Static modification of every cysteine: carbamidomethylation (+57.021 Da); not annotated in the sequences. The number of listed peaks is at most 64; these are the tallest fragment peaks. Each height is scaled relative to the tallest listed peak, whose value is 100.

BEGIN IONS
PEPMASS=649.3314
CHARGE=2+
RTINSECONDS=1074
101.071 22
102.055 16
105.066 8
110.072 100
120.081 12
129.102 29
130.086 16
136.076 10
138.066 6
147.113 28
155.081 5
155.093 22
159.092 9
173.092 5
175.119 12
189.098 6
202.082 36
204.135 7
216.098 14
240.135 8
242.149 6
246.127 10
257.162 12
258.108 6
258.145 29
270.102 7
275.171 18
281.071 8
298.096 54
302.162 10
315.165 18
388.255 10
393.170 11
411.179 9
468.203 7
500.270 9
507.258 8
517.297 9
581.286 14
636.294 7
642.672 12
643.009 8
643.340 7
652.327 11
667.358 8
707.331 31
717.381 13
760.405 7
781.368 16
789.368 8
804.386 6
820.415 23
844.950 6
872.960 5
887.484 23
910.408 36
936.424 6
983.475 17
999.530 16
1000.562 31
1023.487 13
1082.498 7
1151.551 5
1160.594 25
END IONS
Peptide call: HCLGLAEEIQK
Reliability: 99%
Modifications: only the fixed ones
Precursor mass error: -1.1 ppm
Intensity explained: 60%
Bond coverage: 10 of 10
From protein: Biliverdin reductase A (BLVRA, P53004)
Protein positions: 280-290
Observed mass: 1296.648 Da
Order not shown by the fragments: none
Peak assignments:
147.11: y1
275.17: y2
388.26: y3
517.30: y4
717.38: y6
887.48: y8
1000.56: y9
1160.59: y10
298.10: b2
411.18: b3
468.20: b4
581.29: b5
652.33: b6
781.37: b7
910.41: b8
1023.49: b9
1151.55: b10
129.10: y1-H2O
130.09: y1-NH3
257.16: y2-H2O
258.15: y2-NH3
500.27: y4-NH3
393.17: b3-H2O
270.10: a2
242.15: internal-IQ
101.07: imm. Q
102.06: imm. E
110.07: imm. H

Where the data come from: Organism(s): Homo sapiens. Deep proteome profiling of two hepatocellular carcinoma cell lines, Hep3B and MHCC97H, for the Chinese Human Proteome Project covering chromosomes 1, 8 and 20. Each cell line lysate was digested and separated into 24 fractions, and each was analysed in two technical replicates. Conditions of this sample: run type: fraction series; strain: Hep3B; material: cells; health: hepatocellular carcinoma; method: Q Exactive, data-dependent LC-MS/MS; fraction: fraction 23. For these spectra the fragmentation method was HCD.